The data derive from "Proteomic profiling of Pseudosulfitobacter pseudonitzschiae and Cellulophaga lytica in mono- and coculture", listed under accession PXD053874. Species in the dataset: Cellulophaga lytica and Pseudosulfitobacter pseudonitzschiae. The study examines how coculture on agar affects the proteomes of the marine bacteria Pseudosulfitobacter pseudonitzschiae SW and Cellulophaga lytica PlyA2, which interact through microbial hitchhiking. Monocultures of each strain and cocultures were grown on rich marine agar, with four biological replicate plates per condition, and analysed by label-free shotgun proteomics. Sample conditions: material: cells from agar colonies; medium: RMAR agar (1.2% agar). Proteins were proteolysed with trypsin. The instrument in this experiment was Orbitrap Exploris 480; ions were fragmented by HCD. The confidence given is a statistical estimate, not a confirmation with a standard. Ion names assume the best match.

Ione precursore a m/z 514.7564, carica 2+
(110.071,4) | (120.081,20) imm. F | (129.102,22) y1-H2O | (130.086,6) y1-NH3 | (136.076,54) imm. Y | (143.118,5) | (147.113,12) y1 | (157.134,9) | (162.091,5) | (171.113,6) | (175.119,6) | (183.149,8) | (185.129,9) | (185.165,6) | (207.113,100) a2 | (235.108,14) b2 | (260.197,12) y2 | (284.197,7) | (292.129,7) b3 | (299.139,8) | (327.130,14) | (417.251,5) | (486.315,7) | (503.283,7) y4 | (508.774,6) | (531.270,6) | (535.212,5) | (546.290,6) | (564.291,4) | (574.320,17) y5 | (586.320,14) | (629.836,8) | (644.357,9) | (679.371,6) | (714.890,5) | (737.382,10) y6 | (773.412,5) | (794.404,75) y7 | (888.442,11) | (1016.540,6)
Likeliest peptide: SFGYANELK
Certainty: 0.99
Modifications: none
Theoretical neutral mass: 1027.4975 Da
Precursor error: +0.8 ppm
Intensity explained: 65%
Bond coverage: 6 of 8
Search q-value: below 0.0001
From protein: Metallophosphoesterase (Celly_1626, F0RAA6)
Protein positions: 570-578
Measured neutral mass: 1027.498 Da
Further peaks fit a co-eluting peptide: IAVIEKDNIELER (3+), giving y1 175.119, b2 185.129, b3 284.197, y4 546.290, y6 773.412, y7 888.442, y8 1016.540